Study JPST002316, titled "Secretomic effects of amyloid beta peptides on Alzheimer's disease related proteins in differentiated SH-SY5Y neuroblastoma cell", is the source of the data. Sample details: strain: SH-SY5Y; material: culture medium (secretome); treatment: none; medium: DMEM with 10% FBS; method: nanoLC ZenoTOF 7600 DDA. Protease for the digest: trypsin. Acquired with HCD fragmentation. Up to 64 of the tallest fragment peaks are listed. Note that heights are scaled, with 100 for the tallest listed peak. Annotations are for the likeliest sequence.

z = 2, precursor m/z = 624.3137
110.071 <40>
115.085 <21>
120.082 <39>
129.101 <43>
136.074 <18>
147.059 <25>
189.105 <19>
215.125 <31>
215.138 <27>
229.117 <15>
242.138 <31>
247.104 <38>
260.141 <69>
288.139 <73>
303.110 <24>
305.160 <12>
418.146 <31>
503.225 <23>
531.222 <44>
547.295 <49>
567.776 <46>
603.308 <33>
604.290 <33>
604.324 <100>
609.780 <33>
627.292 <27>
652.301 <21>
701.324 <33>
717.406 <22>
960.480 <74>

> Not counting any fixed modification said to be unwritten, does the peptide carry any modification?
Yes - propionamide on C2.

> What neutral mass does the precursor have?
From (m/z − 1.00728) × 2 we get 1246.613 Da.

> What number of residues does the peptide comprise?
Residue count: 11.

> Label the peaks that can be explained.
ion	m/z
Imm-F	120.082
int(DL)	229.117
a(2)+	260.141
b(2)+	288.139
int(C(pam)Q)	303.110
y(2)-NH3+	305.160
a(4)+	503.225
b(4)+	531.222
y(5)+	547.295
y(10)++	567.776
y(6)+	604.324
b(5)-NH3+	627.292
b(6)+	701.324
y(7)+	717.406
y(9)+	960.480

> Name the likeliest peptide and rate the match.
LC(pam)QDLGPGAFR [good]

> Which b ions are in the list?
b2, b4 and b6.